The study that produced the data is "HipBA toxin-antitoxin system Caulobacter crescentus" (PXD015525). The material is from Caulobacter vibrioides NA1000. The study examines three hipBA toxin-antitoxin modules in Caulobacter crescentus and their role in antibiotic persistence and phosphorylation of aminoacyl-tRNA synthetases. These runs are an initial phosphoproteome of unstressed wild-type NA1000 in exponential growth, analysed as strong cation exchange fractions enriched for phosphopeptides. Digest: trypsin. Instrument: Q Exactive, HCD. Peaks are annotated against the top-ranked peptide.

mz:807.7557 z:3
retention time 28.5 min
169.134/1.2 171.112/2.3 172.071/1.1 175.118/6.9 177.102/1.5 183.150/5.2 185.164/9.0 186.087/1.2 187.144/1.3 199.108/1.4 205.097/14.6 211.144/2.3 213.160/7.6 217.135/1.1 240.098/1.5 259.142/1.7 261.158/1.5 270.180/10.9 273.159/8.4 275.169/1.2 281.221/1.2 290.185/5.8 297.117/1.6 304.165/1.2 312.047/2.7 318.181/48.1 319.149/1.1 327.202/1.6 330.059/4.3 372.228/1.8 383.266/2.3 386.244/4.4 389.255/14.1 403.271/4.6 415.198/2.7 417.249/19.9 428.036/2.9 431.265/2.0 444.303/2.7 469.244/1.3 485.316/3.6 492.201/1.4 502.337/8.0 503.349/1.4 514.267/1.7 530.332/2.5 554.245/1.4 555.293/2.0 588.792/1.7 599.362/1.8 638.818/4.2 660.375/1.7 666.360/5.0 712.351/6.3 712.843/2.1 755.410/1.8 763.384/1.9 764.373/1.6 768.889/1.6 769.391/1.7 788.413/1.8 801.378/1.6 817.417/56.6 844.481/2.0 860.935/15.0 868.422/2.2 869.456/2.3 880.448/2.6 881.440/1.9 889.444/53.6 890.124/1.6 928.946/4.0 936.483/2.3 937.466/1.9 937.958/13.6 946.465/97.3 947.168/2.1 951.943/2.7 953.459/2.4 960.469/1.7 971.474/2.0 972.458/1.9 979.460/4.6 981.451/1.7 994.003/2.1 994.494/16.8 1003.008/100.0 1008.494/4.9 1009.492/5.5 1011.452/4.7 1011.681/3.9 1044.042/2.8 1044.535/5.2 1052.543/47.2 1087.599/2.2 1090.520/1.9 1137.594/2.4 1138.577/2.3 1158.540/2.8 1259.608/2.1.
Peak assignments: 175.118 y1; 444.303 y3; 660.375 y5; 638.818 y13++; 712.351 y14++; 768.889 y15++; 817.417 y16++; 860.935 y17++; 889.444 y18++; 946.465 y19++; 1003.008 y20++; 1052.543 y21++; 1137.594 y23++; 205.097 b2; 318.181 b3; 417.249 b4; 530.332 b5; 1158.540 y12-NH3; 937.466 y19-H2O++; 937.958 y19-NH3++; 994.003 y20-H2O++; 994.494 y20-NH3++; 177.102 a2; 290.185 a3; 389.255 a4; 502.337 a5; 171.112 internal GI; 172.071 internal NG; 183.150 internal PL-CO; 185.164 internal IV-CO; 186.087 internal GGA; 211.144 internal PL; 213.160 internal IV; 261.158 internal LF; 270.180 internal GIV; 327.202 internal VLN; 383.266 internal GIVL; 769.391 y15++ 13C
Candidates:
* FGIVLNGSPLFTGGAGSGESEIRR (99%)
PTMs: none | Elemental formula: C106H169N31O34 | Intensity explained: 79% | Cleavages seen: 14 of 23 | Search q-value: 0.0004 | Source protein: site-specific DNA-methyltransferase (adenine-specific) (CCNA_00656, A0A0H3C6A9) | Position in protein: 343-366 | Protein's organism: Caulobacter vibrioides | Stretches of unproven order: T12-E19, S20-E21, I22-R23